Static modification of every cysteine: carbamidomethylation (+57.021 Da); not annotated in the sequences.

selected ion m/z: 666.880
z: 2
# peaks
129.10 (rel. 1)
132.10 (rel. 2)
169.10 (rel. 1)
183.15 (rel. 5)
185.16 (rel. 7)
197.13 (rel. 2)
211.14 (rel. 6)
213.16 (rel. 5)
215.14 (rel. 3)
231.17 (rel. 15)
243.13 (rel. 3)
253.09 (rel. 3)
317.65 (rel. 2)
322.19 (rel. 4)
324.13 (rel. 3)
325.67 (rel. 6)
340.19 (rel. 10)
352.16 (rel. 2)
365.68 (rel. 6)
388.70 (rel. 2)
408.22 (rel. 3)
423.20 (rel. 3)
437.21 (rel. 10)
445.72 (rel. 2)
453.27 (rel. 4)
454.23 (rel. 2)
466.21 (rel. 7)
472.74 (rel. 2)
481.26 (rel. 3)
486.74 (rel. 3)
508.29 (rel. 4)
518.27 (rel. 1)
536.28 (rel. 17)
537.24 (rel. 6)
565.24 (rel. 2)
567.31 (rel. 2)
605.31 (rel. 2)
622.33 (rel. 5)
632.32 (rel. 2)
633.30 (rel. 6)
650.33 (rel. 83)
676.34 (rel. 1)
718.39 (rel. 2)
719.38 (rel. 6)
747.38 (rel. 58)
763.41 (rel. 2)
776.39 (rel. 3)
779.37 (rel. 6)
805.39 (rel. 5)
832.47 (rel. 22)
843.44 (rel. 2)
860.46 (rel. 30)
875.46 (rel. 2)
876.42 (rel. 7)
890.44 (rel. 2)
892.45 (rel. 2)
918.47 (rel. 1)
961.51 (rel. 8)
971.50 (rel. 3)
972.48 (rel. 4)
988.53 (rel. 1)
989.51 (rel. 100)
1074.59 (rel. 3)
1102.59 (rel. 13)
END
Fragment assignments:
- 989.51: b9
- 650.33: b6
- 747.38: b7
- 860.46: b8
- 832.47: a8
- 536.28: b5
- 231.17: y2
- 1102.59: b10
- 340.19: int. PLE
- 437.21: b4
- 961.51: a9
- 466.21: int. HDVN
- 365.68: b7-NH3^2+
- 633.30: b6-NH3
- 325.67: b6^2+
- 719.38: a7
- 211.14: int. PL
- 183.15: int. PL-CO
- 213.16: y2-H2O
- 622.33: a6
- 508.29: a5
- 322.19: b3
- 453.27: int. PLEI
- 972.48: b9-NH3
- 253.09: int. HD
- 243.13: int. LE
- 423.20: int. AHDV
- 971.50: b9-H2O
- 324.13: int. AHD
- 215.14: int. LE-CO
- 1074.59: a10
- 486.74: b9-NH3^2+
- 352.16: int. HDV
- 843.44: b8-NH3
- 454.23: int. NPLE
- 132.10: y1
- 632.32: b6-H2O
- 518.27: b5-H2O
Proposed sequence: IAHDVNPLEIVL (0.99)
PTMs: none; Theoretical neutral mass: 1331.7449 Da; Backbone bonds with an ion: 9 of 11; Order taken from the database: I1-H3

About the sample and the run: The biological material was derived from Caenorhabditis elegans. Conditions of this sample: strain: syp-4::ha(ie29); gfp::cosa-1(meIs8); genotype: HA-tagged SYP-4, GFP-tagged COSA-1; material: meiotic nuclei from germline; time: young adult (48 hours after L1); medium: peptone-enriched nematode growth medium with E. coli OP50; treatment: bait: anti-HA antibody (SYP-4::HA); extract: anti-HA immunoprecipitation, in-gel digestion. Protease used: chymotrypsin.